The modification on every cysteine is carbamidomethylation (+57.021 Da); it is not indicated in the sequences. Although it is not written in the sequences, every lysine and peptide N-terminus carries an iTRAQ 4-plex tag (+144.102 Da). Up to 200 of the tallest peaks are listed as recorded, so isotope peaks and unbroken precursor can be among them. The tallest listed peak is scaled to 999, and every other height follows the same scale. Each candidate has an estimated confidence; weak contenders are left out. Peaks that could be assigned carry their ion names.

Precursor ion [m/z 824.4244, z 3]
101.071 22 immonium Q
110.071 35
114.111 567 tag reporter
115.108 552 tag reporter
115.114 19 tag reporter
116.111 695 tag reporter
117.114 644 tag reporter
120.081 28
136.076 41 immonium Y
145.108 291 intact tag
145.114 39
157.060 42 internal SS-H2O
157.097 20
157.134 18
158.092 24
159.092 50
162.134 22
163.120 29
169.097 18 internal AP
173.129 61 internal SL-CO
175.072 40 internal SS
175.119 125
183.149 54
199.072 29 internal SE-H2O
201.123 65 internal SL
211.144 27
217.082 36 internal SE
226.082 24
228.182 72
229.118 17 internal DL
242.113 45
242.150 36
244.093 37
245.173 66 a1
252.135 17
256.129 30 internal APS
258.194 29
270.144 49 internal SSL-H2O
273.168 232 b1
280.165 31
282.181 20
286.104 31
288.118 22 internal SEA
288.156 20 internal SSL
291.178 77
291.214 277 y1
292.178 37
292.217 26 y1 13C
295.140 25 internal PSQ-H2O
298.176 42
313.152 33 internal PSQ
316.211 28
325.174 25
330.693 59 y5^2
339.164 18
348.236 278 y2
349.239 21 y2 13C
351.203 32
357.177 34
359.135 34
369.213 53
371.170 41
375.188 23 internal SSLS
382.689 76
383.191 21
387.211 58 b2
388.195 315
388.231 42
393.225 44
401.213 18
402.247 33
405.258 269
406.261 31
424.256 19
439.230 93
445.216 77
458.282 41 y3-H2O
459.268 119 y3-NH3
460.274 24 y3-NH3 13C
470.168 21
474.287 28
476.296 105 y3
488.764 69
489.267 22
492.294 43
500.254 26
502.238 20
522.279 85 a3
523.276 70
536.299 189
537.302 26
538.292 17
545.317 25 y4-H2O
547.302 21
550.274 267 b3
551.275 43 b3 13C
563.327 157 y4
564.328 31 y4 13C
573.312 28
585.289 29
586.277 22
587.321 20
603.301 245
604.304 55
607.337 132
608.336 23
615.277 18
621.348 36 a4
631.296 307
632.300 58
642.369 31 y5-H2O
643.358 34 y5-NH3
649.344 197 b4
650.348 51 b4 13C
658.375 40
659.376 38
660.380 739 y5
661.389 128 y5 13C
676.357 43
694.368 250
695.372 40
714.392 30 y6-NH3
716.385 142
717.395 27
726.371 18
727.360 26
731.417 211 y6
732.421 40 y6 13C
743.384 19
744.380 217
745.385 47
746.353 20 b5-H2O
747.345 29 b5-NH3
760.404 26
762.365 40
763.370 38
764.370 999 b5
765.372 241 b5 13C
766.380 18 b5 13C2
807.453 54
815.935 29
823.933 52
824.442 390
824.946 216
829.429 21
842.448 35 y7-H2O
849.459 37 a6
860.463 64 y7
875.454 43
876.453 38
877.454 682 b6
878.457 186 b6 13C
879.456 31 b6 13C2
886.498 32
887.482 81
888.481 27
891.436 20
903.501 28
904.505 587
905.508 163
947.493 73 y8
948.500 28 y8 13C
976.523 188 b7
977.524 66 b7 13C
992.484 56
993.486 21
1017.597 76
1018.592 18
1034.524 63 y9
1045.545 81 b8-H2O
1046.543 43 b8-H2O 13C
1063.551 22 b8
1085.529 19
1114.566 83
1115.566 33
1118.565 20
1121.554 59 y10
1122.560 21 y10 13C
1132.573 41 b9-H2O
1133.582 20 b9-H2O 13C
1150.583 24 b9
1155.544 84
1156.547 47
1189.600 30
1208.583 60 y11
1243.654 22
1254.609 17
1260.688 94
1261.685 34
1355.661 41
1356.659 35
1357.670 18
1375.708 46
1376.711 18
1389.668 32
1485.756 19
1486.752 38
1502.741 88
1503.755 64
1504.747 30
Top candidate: QNYVDLVSSLSSSSEAPSQGK [0.99]
Mods: only the fixed ones
Calculated monoisotopic mass: 2470.2431 Da
Protein: Enoyl-CoA delta isomerase 2 (Eci2, Q9WUR2)
Protein's organism: Mus musculus
Neutral mass: 2470.251 Da

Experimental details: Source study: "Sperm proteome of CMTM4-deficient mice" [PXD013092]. Source organism: Mus musculus. Protease: trypsin. Instrument used: Q Exactive.